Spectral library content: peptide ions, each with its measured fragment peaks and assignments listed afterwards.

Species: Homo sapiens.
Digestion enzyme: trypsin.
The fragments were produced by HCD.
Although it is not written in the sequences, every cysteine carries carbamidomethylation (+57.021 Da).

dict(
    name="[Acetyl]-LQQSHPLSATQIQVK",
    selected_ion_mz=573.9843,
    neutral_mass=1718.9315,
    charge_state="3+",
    msms=[(101.071, 10, "Q immonium"), (102.055, 5), (110.071, 14, "H immonium"), (115.085, 3), (120.081, 5), (128.107, 100, "a1"), (129.103, 13, "y1-18"), (130.086, 7, "y1-17"), (143.081, 4), (147.112, 20, "y1"), (155.118, 15), (173.128, 17), (183.149, 10), (200.138, 6), (225.098, 8, "internal SH"), (225.124, 6), (238.154, 4), (242.148, 5, "internal QI"), (246.181, 13, "y2"), (256.165, 6, "a2"), (266.150, 11, "b2-18"), (284.160, 11, "b2"), (335.145, 8, "internal QSH-18"), (353.155, 9, "internal QSH"), (357.214, 5, "y3-17"), (374.238, 10, "y3"), (463.208, 3), (464.188, 6), (481.209, 3), (487.327, 6, "y4"), (499.251, 4, "b4"), (542.820, 16, "y10^2+"), (564.802, 4), (568.310, 3, "parent-17^3+"), (596.314, 4), (608.322, 4), (611.353, 10, "y11^2+"), (615.378, 5, "y5"), (618.292, 6, "b5-18"), (627.323, 4), (636.307, 4, "b5"), (654.867, 10, "y12^2+"), (709.888, 13, "y13-18^2+"), (710.382, 21, "y13-17^2+"), (716.432, 7, "y6"), (718.896, 20, "y13^2+"), (746.382, 12), (746.874, 5), (765.405, 6), (772.076, 4), (773.918, 17, "y14-18^2+"), (774.413, 37, "y14-17^2+"), (782.922, 18, "y14^2+"), (787.463, 7, "y7"), (862.423, 4), (874.497, 30, "y8"), (917.614, 4), (987.601, 6), (1061.505, 5), (1084.635, 43, "y10"), (1105.545, 4), (1174.590, 4), (1191.605, 6), (1302.591, 3)]
)
ID confidence: secure

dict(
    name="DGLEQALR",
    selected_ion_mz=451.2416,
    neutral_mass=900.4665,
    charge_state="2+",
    msms=[(120.081, 1), (127.051, 2), (129.066, 2), (136.076, 3), (143.118, 9, "internal GL-28"), (145.061, 5, "a2"), (156.114, 1), (157.134, 3), (158.093, 6, "y1-17"), (171.113, 4, "internal GL"), (173.056, 10, "b2"), (175.119, 39, "y1"), (185.165, 4), (213.159, 1), (215.139, 6, "internal LE-28"), (240.098, 6), (240.134, 16), (241.082, 2), (243.134, 7, "internal LE"), (249.161, 7), (251.103, 1), (258.145, 10, "a3"), (259.093, 1), (268.129, 2, "b3-18"), (271.176, 7, "y2-17"), (277.154, 2), (286.140, 11, "b3"), (288.203, 12, "y2"), (311.135, 2), (330.131, 2), (342.213, 4, "y3-17"), (359.240, 35, "y3"), (365.707, 1), (415.185, 1, "b4"), (416.229, 1), (430.276, 4), (434.237, 4), (469.289, 1, "y4-18"), (470.274, 9, "y4-17"), (471.265, 1), (487.299, 26, "y4"), (488.284, 50), (504.278, 1), (543.362, 4), (581.304, 3), (598.333, 6, "y5-18"), (599.315, 22, "y5-17"), (604.332, 1), (616.342, 41, "y5"), (617.326, 100), (633.322, 4), (688.392, 2), (726.431, 2), (729.431, 5, "y6"), (730.410, 11), (732.391, 2), (754.427, 2), (771.429, 2), (772.438, 14), (786.452, 1, "y7"), (787.438, 2), (789.406, 2), (796.436, 2), (797.423, 4)]
)
ID confidence: secure

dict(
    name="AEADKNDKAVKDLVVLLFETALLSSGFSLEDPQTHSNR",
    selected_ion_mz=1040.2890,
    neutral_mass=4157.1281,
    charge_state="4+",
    msms=[(129.103, 9), (201.087, 12, "b2"), (201.124, 9, "internal LS"), (376.194, 14, "y3"), (420.209, 18, "y7^2+"), (513.255, 15, "y4"), (585.811, 6, "b11^2+"), (614.302, 16, "y5"), (642.303, 12, "y11^2+"), (643.321, 5, "b12^2+"), (668.436, 9), (675.375, 9), (679.302, 10), (699.863, 30, "b13^2+"), (728.064, 13), (735.403, 13), (744.335, 16), (749.399, 54, "b14^2+"), (756.408, 12), (784.932, 11), (787.868, 15, "y14^2+"), (788.358, 9), (798.933, 64, "b15^2+"), (805.944, 18), (821.403, 5, "y7-18"), (831.376, 31, "y15^2+"), (839.412, 100, "y7"), (855.478, 71, "b16^2+"), (887.917, 18, "y16^2+"), (912.022, 53, "b17^2+"), (944.466, 25, "y17^2+"), (945.455, 6), (954.442, 25, "y8"), (979.987, 14, "y18^2+"), (985.556, 25, "b18^2+"), (986.043, 23), (1030.511, 21, "y19^2+"), (1031.989, 21), (1036.042, 12, "parent-17^4+"), (1042.523, 21, "b10"), (1050.077, 16, "b19^2+"), (1083.466, 17, "y9"), (1084.493, 10), (1086.539, 5), (1092.104, 5, "b20-17^2+"), (1095.029, 28, "y20^2+"), (1100.602, 9, "b20^2+"), (1127.118, 6, "b21-18^2+"), (1127.615, 10, "b21-17^2+"), (1136.115, 14, "b21^2+"), (1160.063, 9, "y21-17^2+"), (1168.567, 63, "y21^2+"), (1192.673, 14, "b22^2+"), (1196.563, 12, "y10"), (1225.114, 24, "y22^2+"), (1249.208, 9, "b23^2+"), (1281.657, 23, "y23^2+"), (1282.140, 28), (1283.606, 14, "y11"), (1331.183, 16, "y24^2+"), (1487.682, 5, "y13"), (1574.720, 6, "y14"), (1661.750, 13, "y15"), (1662.785, 10)]
)
ID confidence: secure